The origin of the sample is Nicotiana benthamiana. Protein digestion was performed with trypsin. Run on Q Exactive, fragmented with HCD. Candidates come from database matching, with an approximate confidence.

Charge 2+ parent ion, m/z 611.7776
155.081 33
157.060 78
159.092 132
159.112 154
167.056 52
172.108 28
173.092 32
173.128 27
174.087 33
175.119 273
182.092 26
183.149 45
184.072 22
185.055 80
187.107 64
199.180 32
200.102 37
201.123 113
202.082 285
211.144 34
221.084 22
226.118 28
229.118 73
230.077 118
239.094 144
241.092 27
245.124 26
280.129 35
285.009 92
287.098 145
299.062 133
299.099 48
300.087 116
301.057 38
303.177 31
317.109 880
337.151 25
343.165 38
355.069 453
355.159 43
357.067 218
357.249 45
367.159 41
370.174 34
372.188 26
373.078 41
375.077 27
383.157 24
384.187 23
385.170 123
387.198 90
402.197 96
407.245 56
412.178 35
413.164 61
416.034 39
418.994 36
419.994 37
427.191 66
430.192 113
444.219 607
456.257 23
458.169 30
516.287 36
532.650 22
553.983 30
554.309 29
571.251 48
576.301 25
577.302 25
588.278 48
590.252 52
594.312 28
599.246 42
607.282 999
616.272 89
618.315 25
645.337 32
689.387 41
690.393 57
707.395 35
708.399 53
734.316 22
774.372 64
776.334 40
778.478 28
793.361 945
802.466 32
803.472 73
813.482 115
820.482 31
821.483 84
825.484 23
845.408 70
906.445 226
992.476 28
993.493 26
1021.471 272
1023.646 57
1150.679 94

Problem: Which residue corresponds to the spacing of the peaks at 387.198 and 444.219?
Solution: A difference of 57.021 is observed; it matches glycine (G), residue mass 57.021.

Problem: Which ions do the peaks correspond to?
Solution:
175.119 y1 +R
387.198 y3 +PD
444.219 y4 +G
607.282 y5 +Y
793.361 y6 +W
906.445 y7 +L
1021.471 y8 +D
202.082 b2 +SN
317.109 b3 +D
430.192 b4 +L
616.272 b5 +W
370.174 y3-NH3
427.191 y4-NH3
590.252 y5-NH3
776.334 y6-NH3
184.072 b2-H2O
185.055 b2-NH3
299.099 b3-H2O
412.178 b4-H2O
413.164 b4-NH3
599.246 b5-NH3
174.087 a2
402.197 a4
588.278 a5
155.081 internal-GP
201.123 internal-DL-CO
229.118 internal-DL
230.077 internal-ND
159.092 imm. W

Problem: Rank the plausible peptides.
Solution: SNDLWYGPDR
Match confidence: very strong, 99%

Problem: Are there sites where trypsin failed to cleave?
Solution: It has none.